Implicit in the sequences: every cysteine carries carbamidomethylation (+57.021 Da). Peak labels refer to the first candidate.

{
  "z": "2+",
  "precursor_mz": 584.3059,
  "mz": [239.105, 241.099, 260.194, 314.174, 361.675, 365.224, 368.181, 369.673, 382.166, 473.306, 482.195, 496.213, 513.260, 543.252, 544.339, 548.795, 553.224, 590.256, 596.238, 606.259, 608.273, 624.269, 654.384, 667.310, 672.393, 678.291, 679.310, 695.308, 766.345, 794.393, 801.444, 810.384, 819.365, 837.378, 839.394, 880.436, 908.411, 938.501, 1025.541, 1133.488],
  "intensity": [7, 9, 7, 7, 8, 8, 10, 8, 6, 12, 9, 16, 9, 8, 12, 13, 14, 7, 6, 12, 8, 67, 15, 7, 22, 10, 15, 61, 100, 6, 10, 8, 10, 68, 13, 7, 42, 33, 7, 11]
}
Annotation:
ion	m/z
y(2) +LK	260.194
y(5) +AAA	473.306
y(6) +A	544.339
y(7) +Q	672.393
y(8) +E	801.444
y(9) +H	938.501
y(10) +S	1025.541
y(11)(2+) +A	548.795
b(5)	496.213
b(6) +Q	624.269
b(7) +A	695.308
b(8) +A	766.345
b(9) +A	837.378
b(10) +A	908.411
b(6)-H2O	606.259
b(7)-NH3	678.291
b(9)-H2O	819.365
a(7)	667.310
internal SHEQ	482.195
Top hit: AASHEQAAAALK - confident, 99%
PTMs: none
Theoretical neutral mass: 1166.6044 Da
Error: -6.1 ppm
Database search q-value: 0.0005
Protein: Disks large homolog 1 (Dlg1, Q811D0)
Residues: 522-533
Taxon: Mus musculus

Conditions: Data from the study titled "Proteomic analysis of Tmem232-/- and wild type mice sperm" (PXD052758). The sample material stems from Mus musculus. Conditions of this sample: material: sperm from caudal epididymis; time: 8 weeks old; multiplexed genotypes: Tmem232 knockout and wild type. Proteins were cut into peptides with trypsin. Which instrument? timsTOF Pro. These are deconvoluted peaks, so an ion of higher charge, the precursor included, can appear at its 1+ m/z.